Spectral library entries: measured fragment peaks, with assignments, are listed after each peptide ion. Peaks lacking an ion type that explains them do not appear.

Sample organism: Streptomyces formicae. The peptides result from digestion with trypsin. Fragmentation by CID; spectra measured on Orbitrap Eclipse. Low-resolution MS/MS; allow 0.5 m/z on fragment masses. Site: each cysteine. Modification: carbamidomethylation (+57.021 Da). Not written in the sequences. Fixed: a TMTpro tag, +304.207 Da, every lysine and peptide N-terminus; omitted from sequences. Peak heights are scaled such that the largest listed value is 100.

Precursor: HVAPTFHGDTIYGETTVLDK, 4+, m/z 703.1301
(340.23,4) y3++; (389.77,2) y4++; (451.32,30) y1; (452.32,4) y1 isotope; (566.32,92) y2; (610.79,52) b14+++;
(612.29,4) b3; (644.35,9) b15+++; (661.41,9) y3-H2O or y15-H2O+++; (665.55,7) y9++; (678.19,21) b16+++; (679.43,100) y3;
(680.25,13) y3 isotope; (711.11,27) b17+++; (740.84,6) b11++; (749.14,76) b18+++; (778.49,8) y4; (779.44,2) y4 isotope;
(787.06,46) b19+++; (792.47,2) b5-H2O; (822.39,9) b12++; (915.40,15) b14++; (1016.95,15) b16++; (1065.97,19) b17++
Confidence: 99%

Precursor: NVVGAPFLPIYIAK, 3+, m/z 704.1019
(451.33,85) y1; (452.29,21) y1 isotope; (495.24,11) b7++; (504.83,22) y6++; (522.35,90) y2; (523.31,24) y2 isotope;
(551.82,27) b8++; (589.35,5) a3; (635.51,26) y3; (636.55,11) y3 isotope; (647.82,12) b10-H2O++; (656.94,14) b10++;
(674.35,4) b4; (683.90,13) y9++; (738.41,28) b11++; (745.51,22) b5; (746.47,12) b5 isotope; (795.46,100) b12++;
(798.62,16) y4; (799.51,8) y4 isotope; (830.56,35) b13++; (989.68,7) b7; (1008.66,21) y6; (1102.67,40) b8
Confidence: 99%